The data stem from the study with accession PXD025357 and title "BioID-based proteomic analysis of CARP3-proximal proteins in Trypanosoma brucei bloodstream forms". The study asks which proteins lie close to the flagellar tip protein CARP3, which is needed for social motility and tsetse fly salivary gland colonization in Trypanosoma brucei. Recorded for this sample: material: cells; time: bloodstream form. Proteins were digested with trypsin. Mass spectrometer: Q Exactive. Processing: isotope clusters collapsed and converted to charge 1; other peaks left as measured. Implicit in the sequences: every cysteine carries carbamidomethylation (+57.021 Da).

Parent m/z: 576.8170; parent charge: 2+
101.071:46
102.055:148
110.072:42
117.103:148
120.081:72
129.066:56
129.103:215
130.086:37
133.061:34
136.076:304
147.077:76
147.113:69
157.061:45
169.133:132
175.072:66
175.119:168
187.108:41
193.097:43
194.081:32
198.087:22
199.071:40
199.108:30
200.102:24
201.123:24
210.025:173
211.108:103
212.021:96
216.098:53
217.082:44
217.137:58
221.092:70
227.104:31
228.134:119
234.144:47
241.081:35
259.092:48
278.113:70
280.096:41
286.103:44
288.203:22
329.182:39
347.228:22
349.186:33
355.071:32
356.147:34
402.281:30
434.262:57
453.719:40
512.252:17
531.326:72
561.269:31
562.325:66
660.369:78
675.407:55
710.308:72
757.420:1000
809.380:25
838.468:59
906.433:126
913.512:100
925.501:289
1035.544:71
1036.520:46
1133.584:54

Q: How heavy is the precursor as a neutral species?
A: Mass (neutral) 1151.619 Da, computed as (m/z − 1.00728) × 2.

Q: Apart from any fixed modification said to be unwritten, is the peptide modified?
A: No, there is none to report.

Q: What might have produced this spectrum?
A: VQSYIQSISK (0.99)

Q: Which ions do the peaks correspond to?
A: immonium Q = 101.071, y1-H2O = 129.103, y1-NH3 = 130.086, immonium Y = 136.076, y1 = 147.113, b2-NH3 = 211.108, b2 = 228.134, y2 = 234.144, int(IQS) = 329.182, y3 = 347.228, y4 = 434.262, y5 = 562.325, y6 = 675.407, y7 = 838.468, y8 = 925.501, y9-H2O = 1035.544